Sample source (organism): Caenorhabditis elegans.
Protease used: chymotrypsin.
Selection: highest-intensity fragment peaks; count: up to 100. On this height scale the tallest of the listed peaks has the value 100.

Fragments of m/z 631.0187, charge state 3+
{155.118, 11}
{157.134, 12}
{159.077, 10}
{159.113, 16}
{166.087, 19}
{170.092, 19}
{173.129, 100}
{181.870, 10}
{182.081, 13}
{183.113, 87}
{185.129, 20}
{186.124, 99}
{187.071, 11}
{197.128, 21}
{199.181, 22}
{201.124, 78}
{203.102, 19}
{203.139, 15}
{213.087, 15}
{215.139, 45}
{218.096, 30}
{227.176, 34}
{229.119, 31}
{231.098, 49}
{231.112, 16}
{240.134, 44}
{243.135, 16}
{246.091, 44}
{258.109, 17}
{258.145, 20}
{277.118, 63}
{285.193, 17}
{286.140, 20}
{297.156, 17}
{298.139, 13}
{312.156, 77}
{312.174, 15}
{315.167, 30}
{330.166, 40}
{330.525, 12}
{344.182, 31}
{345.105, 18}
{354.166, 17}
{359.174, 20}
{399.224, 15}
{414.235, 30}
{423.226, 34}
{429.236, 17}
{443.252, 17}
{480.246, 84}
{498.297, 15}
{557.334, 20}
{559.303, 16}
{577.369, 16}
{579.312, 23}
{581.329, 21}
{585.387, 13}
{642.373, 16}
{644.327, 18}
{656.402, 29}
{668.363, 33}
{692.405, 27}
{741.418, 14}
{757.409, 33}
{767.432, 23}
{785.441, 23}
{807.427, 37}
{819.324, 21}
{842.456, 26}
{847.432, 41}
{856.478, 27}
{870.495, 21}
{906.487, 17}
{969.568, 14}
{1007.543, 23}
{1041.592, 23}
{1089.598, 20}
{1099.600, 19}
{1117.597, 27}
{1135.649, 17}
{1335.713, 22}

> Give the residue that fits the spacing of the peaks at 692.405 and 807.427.
Difference 115.022, in line with aspartate (D) (residue mass 115.027).

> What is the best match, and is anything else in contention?
VTEILAEKTVDLVGKEF, confident, 99%

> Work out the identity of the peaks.
173.129: a2, 183.113: b2-18, 480.246: y4, 201.124: b2, 312.156: b3-18, 277.118: y2-18, 330.166: b3, 807.427: y7, 423.226: y3, 668.363: y12^2+, 344.182: int. TEI, 414.235: int. VGKE, 315.167: int. GKE, 692.405: y6, 1007.543: y9, 579.312: y5, 1335.713: y12, 166.087: y1, 906.487: y8, 1135.649: y10, 443.252: b4, 429.236: int. TVDL, 297.156: int. GKE-18, 285.193: int. VGK

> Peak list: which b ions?
b2, b3 and b4.

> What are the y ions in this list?
y1, y3, y4, y5, y6, y7, y8, y9, y10 and y12.